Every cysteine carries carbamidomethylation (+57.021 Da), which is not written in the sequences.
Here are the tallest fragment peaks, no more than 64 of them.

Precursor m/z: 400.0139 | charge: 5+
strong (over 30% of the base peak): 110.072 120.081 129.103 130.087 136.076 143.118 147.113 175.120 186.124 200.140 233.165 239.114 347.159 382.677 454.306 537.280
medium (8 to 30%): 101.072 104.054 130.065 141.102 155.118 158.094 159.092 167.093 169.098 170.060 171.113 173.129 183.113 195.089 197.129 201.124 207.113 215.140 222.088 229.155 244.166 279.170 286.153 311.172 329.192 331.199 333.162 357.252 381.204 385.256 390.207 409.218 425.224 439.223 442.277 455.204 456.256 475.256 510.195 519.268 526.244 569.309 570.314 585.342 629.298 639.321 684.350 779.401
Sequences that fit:
1) THPYGHAIVAGIERYPSK	high
Monoisotopic mass: 1995.0326 Da | Mass error: +0.2 ppm | Bonds covered: 8 of 17 | From protein: 60S ribosomal protein L27 (NCU01827, Q1K580) | Protein's organism: Neurospora crassa | Observed mass: 1995.033 Da | Residues whose order the peaks leave open: T1-H2, P3-H6, V9-A10, G11-I12, E13-Y15, P16-S17
Identified fragments:
| m/z | ion |
|---|---|
| 110.07 | immonium H |
| 129.10 | y(1)-H2O |
| 130.09 | y(1)-NH3 |
| 136.08 | immonium Y |
| 147.11 | y(1) |
| 239.11 | b(2) |
| 331.20 | y(3) |
| 347.16 | b(6) 2+ |
| 381.20 | y(6)-H2O 2+ |
| 382.68 | b(7) 2+ |
| 390.21 | y(6) 2+ |
| 439.22 | b(8) 2+ |
| 455.20 | internal HPYG |
| 456.26 | internal GIER |
| 475.26 | y(8) 2+ |
| 526.24 | internal PYGHA |
| 639.32 | internal PYGHAI |
| 779.40 | y(6) |

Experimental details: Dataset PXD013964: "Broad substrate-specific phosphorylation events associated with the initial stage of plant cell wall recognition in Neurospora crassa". Derived from Neurospora crassa. Conditions of this sample: strain: FGSC 2489; genotype: wild type; medium: Vogel's salts, pre-grown on 2% sucrose; treatment: D-xylose; dose: 2 mM; time: 2 minute. The protein sample was treated with trypsin for digestion. Analysis was carried out on Q Exactive.